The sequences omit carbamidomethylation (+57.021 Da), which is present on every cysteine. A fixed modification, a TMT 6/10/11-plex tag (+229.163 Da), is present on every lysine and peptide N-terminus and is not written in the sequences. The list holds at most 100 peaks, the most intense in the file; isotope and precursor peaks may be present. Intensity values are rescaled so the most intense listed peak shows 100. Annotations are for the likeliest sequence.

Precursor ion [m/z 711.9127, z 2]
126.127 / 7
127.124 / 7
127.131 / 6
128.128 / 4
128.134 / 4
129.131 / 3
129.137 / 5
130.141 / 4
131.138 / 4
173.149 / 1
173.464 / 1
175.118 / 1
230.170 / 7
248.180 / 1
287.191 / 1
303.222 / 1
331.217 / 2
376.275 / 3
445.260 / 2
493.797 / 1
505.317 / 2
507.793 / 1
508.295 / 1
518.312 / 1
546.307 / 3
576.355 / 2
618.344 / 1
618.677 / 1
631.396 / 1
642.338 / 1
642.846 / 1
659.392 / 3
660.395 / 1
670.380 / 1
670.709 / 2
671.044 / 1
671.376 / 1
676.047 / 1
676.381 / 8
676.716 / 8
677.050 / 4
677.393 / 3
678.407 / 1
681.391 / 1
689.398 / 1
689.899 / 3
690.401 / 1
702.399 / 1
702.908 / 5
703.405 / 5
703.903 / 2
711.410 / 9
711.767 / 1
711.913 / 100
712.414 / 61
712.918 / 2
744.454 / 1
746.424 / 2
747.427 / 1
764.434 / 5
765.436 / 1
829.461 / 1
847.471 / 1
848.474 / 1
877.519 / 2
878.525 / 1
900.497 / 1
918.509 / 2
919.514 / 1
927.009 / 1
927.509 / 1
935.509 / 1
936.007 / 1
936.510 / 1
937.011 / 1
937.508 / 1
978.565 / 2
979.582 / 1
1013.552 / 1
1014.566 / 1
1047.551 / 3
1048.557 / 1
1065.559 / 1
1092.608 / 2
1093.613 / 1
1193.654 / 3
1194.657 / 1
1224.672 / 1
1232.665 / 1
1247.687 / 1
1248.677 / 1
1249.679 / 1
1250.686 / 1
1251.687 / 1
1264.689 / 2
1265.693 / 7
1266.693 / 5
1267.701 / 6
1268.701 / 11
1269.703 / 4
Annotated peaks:
reporter: 126.127
reporter: 127.124
reporter: 127.131
reporter: 128.128
reporter: 128.134
reporter: 129.131
reporter: 129.137
reporter: 130.141
reporter: 131.138
cleaved tag: 230.170
a1: 303.222
b1: 331.217
y1: 376.275
b2: 445.260
y2: 505.317
a3: 518.312
b3: 546.307
y3: 576.355
a4: 631.396
b4: 659.392
b4 iso1: 660.395
precursor-H2O²⁺: 702.908
precursor-H2O²⁺ iso1: 703.405
precursor-H2O²⁺ iso2: 703.903
precursor²⁺: 711.913
precursor²⁺ iso1: 712.414
precursor²⁺ iso2: 712.918
b5: 746.424
b5 iso1: 747.427
y5: 764.434
y5 iso1: 765.436
b6-H2O: 829.461
b6: 847.471
b6 iso1: 848.474
y6: 877.519
y6 iso1: 878.525
b7-H2O: 900.497
b7: 918.509
b7 iso1: 919.514
y7: 978.565
b8: 1047.551
b8 iso1: 1048.557
y8: 1092.608
y8 iso1: 1093.613
Peptide candidates: {"TNTLSTAEK": "99%"}
Monoisotopic mass: 1421.8132 Da; Explained intensity: 71%; Backbone bonds with an ion: 8 of 8; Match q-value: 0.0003; Protein match: Translation initiation factor (CTHT_0065560, G0SG98); Organism: Chaetomium thermophilum; Residues the ladder does not order: none

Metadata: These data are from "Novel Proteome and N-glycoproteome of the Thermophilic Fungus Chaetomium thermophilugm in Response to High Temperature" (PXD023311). Source species: Thermochaetoides thermophila. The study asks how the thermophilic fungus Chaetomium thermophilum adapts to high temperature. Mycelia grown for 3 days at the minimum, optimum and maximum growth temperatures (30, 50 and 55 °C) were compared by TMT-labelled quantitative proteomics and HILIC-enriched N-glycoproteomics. Experimental condition: strain: CGMCC 3.17990; material: mycelium; medium: CCM medium; time: 3 days growth; temperature: 30, 50 and 55 °C mixed in one TMT set; fraction: 18. Proteins were proteolysed with trypsin. Fragmentation was carried out by HCD, with Q Exactive Plus as the instrument.